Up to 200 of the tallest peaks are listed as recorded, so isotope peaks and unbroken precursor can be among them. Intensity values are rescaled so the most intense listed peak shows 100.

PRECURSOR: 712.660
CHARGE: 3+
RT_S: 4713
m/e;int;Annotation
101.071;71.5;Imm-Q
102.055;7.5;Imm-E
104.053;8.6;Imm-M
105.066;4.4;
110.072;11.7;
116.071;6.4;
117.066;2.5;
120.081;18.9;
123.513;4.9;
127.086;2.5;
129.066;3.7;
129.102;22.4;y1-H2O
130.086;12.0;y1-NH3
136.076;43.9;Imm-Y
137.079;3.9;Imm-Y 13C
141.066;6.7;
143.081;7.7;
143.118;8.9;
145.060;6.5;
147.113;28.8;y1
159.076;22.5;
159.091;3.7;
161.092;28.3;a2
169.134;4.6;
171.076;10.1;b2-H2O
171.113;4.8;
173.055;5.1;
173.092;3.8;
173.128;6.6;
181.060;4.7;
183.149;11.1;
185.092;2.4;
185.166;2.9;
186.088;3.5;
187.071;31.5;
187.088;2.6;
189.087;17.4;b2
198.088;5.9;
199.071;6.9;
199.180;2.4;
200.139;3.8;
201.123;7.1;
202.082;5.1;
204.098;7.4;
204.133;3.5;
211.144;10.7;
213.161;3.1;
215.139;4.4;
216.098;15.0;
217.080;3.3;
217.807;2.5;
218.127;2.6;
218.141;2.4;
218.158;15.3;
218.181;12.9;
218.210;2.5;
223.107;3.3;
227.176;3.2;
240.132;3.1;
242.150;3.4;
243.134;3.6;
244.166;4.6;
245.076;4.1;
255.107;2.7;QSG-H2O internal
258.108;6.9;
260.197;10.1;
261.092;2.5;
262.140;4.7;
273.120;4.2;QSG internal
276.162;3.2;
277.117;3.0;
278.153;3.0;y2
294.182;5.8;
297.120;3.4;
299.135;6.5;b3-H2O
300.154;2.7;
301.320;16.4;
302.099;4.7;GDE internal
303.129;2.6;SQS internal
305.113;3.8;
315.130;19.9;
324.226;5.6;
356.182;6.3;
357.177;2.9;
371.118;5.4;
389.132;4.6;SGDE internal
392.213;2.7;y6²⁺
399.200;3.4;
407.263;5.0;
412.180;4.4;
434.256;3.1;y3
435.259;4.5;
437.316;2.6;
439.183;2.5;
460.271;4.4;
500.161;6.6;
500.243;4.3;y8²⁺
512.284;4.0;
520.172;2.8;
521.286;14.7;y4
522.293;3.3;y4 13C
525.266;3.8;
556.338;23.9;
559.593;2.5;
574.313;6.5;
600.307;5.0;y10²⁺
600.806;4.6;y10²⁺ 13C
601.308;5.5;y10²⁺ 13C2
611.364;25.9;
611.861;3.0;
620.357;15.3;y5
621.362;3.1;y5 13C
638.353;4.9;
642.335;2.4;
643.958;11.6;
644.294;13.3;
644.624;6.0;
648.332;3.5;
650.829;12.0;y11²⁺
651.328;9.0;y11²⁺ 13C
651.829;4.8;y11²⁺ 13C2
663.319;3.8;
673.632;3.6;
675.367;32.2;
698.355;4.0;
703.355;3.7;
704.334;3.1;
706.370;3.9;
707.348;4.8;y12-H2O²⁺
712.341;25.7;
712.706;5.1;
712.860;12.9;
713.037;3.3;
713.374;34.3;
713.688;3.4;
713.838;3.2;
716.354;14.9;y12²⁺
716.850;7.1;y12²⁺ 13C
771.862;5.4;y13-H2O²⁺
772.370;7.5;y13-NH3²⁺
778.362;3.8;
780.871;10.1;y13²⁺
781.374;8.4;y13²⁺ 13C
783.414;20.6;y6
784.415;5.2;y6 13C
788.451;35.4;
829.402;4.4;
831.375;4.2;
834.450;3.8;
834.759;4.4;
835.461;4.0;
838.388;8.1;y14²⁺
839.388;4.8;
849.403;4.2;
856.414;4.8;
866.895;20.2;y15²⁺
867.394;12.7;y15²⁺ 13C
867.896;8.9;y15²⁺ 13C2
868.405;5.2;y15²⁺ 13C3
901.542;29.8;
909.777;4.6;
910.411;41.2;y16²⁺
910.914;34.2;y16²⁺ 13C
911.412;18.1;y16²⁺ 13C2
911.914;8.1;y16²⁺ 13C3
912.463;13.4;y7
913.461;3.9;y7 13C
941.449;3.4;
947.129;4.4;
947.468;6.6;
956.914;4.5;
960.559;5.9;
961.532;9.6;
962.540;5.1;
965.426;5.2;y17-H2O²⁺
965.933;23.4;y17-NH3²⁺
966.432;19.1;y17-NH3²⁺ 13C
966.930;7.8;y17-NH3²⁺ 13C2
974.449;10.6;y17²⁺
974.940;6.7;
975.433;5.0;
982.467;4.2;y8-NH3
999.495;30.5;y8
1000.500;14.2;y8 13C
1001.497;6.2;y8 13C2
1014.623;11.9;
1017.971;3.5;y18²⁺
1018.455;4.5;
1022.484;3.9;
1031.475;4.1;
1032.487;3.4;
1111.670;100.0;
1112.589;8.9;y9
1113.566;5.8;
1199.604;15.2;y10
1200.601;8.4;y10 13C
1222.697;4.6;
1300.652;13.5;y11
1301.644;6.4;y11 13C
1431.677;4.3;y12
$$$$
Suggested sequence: TSQSGDEMTSLSEYVSRMK, 0.99
Mods: none | Elemental formula: C86H142N24O35S2 | Share of listed intensity explained: 44% | Backbone bonds with an ion: 18 of 18 | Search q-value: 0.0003 | Source protein: Heat shock protein HSP 90-beta (Hsp90ab1, P11499) | Location: 459-477 | Protein's organism: Mus musculus | Measured neutral mass: 2134.958 Da | Termini: one end was not made by the enzyme | Order not fixed by the main ion series: none

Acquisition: Organism: Mus musculus. Recorded for this sample: strain: C57BL/10J; extract: SDS lysate, MED FASP LysC and trypsin digest. Proteolysis was carried out with trypsin. Note that the data were acquired on Q Exactive HF with HCD fragmentation.